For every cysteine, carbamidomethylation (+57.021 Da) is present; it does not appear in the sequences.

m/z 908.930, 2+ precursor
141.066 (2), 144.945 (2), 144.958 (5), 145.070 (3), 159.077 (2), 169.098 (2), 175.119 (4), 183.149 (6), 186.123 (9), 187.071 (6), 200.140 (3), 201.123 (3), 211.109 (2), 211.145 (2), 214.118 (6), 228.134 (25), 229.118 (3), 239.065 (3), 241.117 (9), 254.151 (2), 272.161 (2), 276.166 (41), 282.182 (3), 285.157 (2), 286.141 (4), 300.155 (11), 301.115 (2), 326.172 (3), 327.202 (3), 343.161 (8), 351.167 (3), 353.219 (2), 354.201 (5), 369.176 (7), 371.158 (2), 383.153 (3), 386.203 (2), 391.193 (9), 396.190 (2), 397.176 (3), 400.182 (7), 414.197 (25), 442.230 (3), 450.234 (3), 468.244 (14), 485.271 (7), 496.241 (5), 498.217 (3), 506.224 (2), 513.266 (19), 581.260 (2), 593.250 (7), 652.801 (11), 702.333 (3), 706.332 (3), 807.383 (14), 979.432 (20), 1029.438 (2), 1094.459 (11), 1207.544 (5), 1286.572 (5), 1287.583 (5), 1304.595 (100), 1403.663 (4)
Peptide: ADLNVPLDGDTISDDTR 0.99
Modifications: none
Formula: C74H121N21O32
Calculated mass: 1815.8487 Da
Share of listed intensity explained: 81%
Bond coverage: 14 of 16
Protein match: Phosphoglycerate kinase (D9Q98_003661, A0A9D4TT17)
Taxon: Chlorella vulgaris
Observed mass: 1815.845 Da
Fragment matches:
141.066 2 none
144.945 2 none
144.958 5 none
145.070 3 none
159.077 2 a2
169.098 2 none
175.119 4 y1
183.149 6 internal PL-CO
186.123 9 internal NV-CO
187.071 6 b2
200.140 3 internal LN-CO
201.123 3 internal IS
211.109 2 none
211.145 2 internal PL
214.118 6 internal NV
228.134 25 internal LN
229.118 3 internal DL
239.065 3 none
241.117 9 none
254.151 2 none
272.161 2 a3
276.166 41 y2
282.182 3 none
285.157 2 none
286.141 4 internal LDG
300.155 11 b3
301.115 2 none
326.172 3 internal PLD
327.202 3 internal LNV
343.161 8 internal DLN
351.167 3 none
353.219 2 none
354.201 5 none
369.176 7 none
371.158 2 none
383.153 3 none
386.203 2 a4
391.193 9 y3
396.190 2 b4-H2O
397.176 3 b4-NH3
400.182 7 none
414.197 25 b4
442.230 3 internal DLNV
450.234 3 none
468.244 14 none
485.271 7 a5
496.241 5 b5-NH3
498.217 3 internal PLDGD
506.224 2 y4
513.266 19 b5
581.260 2 none
593.250 7 y5
652.801 11 y12(2+)
702.333 3 y13(2+)
706.332 3 y6
807.383 14 y7
979.432 20 y9
1029.438 2 none
1094.459 11 y10
1207.544 5 y11
1286.572 5 none
1287.583 5 none
1304.595 100 y12
1403.663 4 y13

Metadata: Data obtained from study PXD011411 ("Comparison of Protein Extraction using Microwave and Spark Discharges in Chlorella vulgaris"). The sample was sourced from Chlorella vulgaris. Recorded for this sample: material: whole cells; treatment: spark discharge; extract: pellet; time: directly processed. Proteolysis was carried out with trypsin. Spectra were recorded on Q Exactive using HCD fragmentation.